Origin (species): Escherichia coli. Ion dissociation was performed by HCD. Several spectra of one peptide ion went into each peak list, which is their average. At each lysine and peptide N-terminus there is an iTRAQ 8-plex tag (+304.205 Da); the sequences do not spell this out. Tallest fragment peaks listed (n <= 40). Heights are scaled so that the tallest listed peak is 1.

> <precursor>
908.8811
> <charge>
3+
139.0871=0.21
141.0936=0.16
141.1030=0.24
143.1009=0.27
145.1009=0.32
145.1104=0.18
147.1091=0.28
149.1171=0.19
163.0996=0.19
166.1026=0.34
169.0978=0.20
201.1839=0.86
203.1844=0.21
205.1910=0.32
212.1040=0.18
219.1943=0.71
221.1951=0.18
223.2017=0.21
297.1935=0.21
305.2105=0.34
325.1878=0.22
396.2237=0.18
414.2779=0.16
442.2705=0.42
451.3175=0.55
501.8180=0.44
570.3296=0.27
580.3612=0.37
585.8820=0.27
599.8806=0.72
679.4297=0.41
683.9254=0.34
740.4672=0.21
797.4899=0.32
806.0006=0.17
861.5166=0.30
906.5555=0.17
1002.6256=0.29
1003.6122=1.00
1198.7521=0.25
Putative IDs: {"HQKPVPALNQPGGIVEK": "99%"}
Elemental formula: C102[13C]21H206N33[15N]3O32
Cleavages seen: 12 of 16
Protein match: Large ribosomal subunit protein uL24 (rplX, P60624)
Location: 45-61
Taxon: Escherichia coli
Order taken from the database: P4-V5, P6-A7, G12-I14
Assignments: y7+ = 1003.6122; b5++ = 599.8806; y1+ = 451.3175; b3++ = 501.8180; b1+ = 442.2705; y3+ = 679.4297; y2+ = 580.3612; b7++ = 683.9254; tag ion = 305.2105; b9++ = 797.4899; b10++ = 861.5166; b3+ = 1002.6256; b2+ = 570.3296; b5+ = 1198.7521; internal-PA-CO = 141.1030; internal-PGGI = 325.1878; b8++ = 740.4672; internal-PA = 169.0978; internal-PALN = 396.2237; internal-PGG = 212.1040; y6+ = 906.5555; a1+ = 414.2779